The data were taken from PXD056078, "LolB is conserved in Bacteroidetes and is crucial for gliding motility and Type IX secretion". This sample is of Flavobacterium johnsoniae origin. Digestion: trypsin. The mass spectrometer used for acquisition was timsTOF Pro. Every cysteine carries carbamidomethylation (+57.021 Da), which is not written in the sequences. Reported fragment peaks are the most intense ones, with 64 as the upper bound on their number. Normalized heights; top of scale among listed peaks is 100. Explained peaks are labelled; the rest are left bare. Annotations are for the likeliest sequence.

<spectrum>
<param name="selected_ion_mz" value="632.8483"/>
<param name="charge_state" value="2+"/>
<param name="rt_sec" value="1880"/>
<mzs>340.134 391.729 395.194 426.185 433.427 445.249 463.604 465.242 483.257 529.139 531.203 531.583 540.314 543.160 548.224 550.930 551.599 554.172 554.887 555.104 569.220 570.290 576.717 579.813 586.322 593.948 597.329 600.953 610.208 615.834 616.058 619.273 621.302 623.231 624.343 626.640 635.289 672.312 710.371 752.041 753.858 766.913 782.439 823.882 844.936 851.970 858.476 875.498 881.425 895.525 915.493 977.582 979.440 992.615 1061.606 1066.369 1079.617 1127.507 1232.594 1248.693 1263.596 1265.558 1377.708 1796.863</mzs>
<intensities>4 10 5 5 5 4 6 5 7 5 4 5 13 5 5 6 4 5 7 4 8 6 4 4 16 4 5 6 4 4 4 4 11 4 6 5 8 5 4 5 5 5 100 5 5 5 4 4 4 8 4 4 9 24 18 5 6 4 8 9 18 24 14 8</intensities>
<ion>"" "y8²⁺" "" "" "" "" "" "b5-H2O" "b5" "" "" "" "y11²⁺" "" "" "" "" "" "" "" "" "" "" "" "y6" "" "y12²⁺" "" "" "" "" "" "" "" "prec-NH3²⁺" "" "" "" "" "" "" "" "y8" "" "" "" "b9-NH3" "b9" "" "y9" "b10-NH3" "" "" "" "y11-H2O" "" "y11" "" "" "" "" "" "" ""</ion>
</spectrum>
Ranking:
1) ANSPIPVPVGGEK [0.98]
Precursor mass error: -0.2 ppm
Share of listed intensity explained: 39%
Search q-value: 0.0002
From protein: Histidine kinase-, DNA gyrase B-, and HSP90-like ATPase (Fjoh_3010, A5FFI5)
Measured neutral mass: 1263.682 Da
Residues the ladder does not order: S3-P4, P6-V7, P8-V9, G10-K13